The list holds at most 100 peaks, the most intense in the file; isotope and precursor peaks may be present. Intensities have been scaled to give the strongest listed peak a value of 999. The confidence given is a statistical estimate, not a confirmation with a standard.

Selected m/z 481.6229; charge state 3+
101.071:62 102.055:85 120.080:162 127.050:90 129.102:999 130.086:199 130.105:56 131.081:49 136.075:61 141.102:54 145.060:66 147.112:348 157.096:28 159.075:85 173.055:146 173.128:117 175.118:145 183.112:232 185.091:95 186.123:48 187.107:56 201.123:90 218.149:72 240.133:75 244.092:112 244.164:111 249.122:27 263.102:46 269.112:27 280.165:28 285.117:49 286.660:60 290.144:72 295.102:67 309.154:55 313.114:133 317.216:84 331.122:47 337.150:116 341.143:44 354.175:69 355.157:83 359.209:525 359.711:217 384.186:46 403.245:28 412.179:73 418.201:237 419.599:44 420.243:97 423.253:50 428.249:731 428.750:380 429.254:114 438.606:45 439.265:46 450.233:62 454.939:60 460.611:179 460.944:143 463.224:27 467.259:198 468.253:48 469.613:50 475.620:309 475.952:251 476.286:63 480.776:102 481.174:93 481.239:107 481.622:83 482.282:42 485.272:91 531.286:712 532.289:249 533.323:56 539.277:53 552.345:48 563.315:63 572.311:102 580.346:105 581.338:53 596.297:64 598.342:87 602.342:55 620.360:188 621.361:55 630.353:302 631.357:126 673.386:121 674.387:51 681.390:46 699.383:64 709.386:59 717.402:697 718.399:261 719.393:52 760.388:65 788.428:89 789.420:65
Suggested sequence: [Carbamidomethyl]-EGKLLKPSITTAK
Conf.: fair
Other candidates: E[Carbamidomethyl]GKLLKPSITTAK - speculative
Observed mass: 1441.847 Da
Peak annotations, assuming the first: 147.112 y1+, 218.149 y2+, 420.243 y4+, 533.323 y5+, 620.360 y6+, 359.209 y7++, 423.253 y8++, 419.599 y12+++, 244.092 b2+, 485.272 b4+, 129.102 y1-H2O+, 130.086 y1-NH3+, 201.123 y2-NH3+, 602.342 y6-H2O+, 354.175 b3-H2O+, 355.157 b3-NH3+, 467.259 b4-H2O+, 580.346 b5-H2O+, 403.245 b7-H2O++, 159.075 a1+, 475.620 precursor-H2O+++, 481.622 precursor+++, 102.055 E immonium, 130.105 y1-H2O+ isotope, 359.711 y7++ isotope, 475.952 precursor-H2O+++ isotope, 476.286 precursor-H2O+++ 2nd isotope, 621.361 y6+ isotope

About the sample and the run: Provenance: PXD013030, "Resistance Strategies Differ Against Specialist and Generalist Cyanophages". Sample conditions: organism: Synechococcus; treatment: cyanophage infection. Proteins were digested with trypsin. Run on Q Exactive, fragmented with HCD.